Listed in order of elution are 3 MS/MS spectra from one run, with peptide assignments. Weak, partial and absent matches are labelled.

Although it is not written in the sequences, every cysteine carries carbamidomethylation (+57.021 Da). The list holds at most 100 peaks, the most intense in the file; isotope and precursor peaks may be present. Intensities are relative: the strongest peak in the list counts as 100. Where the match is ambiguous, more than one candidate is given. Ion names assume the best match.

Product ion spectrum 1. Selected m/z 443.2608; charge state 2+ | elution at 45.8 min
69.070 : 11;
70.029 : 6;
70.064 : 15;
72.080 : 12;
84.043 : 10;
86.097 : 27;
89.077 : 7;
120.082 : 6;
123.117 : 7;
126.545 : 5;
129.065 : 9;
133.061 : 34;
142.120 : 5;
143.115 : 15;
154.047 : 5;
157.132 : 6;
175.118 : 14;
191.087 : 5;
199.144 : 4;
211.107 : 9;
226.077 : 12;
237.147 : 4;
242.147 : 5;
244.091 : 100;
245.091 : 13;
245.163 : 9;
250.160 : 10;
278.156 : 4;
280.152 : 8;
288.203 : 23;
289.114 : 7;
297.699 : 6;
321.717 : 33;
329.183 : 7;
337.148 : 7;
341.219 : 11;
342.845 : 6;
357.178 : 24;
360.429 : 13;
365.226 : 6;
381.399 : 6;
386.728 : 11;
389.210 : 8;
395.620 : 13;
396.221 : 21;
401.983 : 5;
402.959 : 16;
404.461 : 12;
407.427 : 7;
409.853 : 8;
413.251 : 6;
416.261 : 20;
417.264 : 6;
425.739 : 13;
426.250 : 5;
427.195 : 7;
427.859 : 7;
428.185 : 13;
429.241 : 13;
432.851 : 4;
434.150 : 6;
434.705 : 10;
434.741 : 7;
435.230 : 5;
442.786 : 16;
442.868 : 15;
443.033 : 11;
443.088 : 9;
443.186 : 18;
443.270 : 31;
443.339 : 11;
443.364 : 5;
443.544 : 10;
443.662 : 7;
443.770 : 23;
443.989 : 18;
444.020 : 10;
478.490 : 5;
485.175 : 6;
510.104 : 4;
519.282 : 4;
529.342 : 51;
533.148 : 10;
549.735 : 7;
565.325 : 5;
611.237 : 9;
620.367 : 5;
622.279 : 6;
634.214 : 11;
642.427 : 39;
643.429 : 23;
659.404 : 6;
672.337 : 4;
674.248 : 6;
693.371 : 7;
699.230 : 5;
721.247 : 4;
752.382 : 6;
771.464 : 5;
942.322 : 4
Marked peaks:
- 84.043: imm. Q-NH3
- 86.097: imm. L/I
- 175.118: y1+
- 244.091: b2+
- 288.203: y2+
- 321.717: y5++
- 329.183: a3+
- 357.178: b3+
- 416.261: y3+
- 417.264: y3+ M+1
- 434.741: parent-NH3++
- 529.342: y4+
- 642.427: y5+
- 643.429: y5+ M+1
Best match: DQLLQLR [70%]
Neutral mass: 884.507 Da

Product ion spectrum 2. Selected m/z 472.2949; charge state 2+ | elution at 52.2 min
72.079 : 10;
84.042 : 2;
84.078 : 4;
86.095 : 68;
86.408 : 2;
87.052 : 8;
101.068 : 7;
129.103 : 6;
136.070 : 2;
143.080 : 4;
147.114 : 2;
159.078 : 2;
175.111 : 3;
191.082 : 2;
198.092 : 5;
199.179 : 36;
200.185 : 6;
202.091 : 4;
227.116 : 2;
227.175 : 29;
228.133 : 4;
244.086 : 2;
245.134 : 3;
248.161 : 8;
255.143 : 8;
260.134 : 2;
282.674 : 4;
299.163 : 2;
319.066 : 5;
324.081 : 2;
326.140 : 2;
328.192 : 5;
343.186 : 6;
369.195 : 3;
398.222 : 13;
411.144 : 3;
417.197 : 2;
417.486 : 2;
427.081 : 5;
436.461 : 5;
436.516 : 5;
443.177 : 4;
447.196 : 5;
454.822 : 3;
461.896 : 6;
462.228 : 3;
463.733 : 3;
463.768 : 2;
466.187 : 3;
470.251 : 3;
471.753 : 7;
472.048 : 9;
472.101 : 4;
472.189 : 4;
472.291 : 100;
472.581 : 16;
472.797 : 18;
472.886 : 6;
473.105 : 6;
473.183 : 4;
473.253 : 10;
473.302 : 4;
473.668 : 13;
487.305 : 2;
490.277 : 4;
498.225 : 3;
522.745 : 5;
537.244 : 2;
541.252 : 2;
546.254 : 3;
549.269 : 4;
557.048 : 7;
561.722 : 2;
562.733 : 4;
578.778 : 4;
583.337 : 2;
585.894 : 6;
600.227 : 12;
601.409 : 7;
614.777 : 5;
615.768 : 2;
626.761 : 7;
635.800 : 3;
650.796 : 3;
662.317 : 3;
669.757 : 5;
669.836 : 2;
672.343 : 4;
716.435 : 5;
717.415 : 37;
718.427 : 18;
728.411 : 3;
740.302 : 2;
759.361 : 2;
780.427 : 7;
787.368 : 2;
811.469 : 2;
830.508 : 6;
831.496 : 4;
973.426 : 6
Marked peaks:
- 86.095: imm. L/I
- 129.103: y1-H2O+
- 147.114: y1+
- 199.179: a2+
- 227.175: b2+
- 248.161: y2+
- 583.337: b5+
- 717.415: y6+
- 830.508: y7+
Best match: IINELITK [30%]; else LLNELLTK [5%]
Leucine and isoleucine cannot be told apart here.
Neutral mass: 942.575 Da

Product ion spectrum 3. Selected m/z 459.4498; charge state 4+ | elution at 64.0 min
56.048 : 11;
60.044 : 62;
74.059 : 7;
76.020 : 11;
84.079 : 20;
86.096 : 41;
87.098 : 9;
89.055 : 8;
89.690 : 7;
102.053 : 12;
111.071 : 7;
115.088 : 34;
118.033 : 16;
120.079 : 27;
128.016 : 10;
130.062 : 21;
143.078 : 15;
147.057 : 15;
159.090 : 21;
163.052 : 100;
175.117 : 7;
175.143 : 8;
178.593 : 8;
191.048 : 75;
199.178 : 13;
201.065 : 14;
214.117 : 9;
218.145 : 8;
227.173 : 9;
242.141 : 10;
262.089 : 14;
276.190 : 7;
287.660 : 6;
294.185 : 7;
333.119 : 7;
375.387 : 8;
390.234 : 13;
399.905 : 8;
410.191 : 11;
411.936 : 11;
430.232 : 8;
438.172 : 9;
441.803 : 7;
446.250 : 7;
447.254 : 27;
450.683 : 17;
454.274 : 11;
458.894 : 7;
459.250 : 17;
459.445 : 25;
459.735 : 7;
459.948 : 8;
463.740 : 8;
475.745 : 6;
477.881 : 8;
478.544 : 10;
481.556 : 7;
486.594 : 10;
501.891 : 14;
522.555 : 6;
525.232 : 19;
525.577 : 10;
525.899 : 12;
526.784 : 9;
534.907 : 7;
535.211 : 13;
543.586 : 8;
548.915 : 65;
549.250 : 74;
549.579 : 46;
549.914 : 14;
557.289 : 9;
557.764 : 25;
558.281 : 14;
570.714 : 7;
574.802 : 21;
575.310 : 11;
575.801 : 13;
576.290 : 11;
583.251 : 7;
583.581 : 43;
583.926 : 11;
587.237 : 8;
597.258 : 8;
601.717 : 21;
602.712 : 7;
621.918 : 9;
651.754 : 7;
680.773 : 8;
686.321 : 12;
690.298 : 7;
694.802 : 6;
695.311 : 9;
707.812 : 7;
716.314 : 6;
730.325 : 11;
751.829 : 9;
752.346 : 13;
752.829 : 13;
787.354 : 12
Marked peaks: none
Best match: unassigned
Neutral mass: 1833.770 Da

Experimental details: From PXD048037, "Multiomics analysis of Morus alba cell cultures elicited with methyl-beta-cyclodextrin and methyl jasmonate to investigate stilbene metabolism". In terms of species, the sample is from Morus alba. Conditions of this sample: material: suspension culture cells; extract: total protein, phenol extraction, tryptic digest; treatment: control (unelicited); time: 24 h. Protein cleavage by trypsin. Spectra from 6550 iFunnel Q-TOF LC/MS, fragmentation method CID.